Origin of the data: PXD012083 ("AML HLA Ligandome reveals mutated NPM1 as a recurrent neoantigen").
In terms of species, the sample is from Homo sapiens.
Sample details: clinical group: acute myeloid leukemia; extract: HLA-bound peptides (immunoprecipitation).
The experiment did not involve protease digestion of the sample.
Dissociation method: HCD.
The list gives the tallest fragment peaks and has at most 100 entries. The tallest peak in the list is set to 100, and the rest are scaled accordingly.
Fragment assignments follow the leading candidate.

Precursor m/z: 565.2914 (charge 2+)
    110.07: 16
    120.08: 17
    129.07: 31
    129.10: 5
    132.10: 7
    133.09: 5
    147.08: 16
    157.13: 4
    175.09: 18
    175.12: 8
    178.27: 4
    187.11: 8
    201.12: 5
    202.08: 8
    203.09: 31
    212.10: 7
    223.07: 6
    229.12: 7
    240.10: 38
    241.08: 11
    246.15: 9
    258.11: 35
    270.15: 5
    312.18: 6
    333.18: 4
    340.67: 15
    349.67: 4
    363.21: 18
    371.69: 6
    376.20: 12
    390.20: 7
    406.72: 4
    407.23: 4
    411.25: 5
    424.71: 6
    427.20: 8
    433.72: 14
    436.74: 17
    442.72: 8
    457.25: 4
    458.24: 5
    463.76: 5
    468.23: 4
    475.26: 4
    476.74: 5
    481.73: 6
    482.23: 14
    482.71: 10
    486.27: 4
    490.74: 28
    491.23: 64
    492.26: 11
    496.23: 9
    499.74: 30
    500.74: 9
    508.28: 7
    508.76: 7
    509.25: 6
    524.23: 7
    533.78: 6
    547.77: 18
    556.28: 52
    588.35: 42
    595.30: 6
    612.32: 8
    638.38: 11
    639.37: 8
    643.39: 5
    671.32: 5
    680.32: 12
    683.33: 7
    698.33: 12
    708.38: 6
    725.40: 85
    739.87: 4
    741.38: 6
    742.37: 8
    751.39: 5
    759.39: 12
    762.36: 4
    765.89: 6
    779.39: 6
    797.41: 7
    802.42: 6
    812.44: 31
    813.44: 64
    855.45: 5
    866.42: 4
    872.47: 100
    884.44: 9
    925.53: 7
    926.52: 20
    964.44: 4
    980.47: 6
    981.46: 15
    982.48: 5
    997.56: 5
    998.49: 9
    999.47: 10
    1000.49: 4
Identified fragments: 132.10 (y1), 246.15 (y2), 333.18 (y3), 588.35 (y5), 725.40 (y6), 363.21 (y6^2+), 872.47 (y7), 436.74 (y7^2+), 258.11 (b2), 698.33 (b5), 349.67 (b5^2+), 797.41 (b6), 884.44 (b7), 442.72 (b7^2+), 998.49 (b8), 499.74 (b8^2+), 229.12 (y2-NH3), 708.38 (y6-NH3), 855.45 (y7-NH3), 492.26 (y8-NH3^2+), 240.10 (b2-H2O), 241.08 (b2-NH3), 524.23 (b4-H2O), 680.32 (b5-H2O), 340.67 (b5-H2O^2+), 779.39 (b6-H2O), 390.20 (b6-H2O^2+), 866.42 (b7-H2O), 433.72 (b7-H2O^2+), 980.47 (b8-H2O), 981.46 (b8-NH3), 490.74 (b8-H2O^2+), 491.23 (b8-NH3^2+), 556.28 (p-H2O^2+), 187.11 (internal VS), 202.08 (internal SN), 457.25 (internal RVSN), 110.07 (imm H), 120.08 (imm F)
Top hit: EQFHRVSNL, probability 99%
Monoisotopic mass: 1128.5676 Da | Error: +0.6 ppm | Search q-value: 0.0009 | Observed mass: 1128.568 Da | Residues the ladder does not order: E1-Q2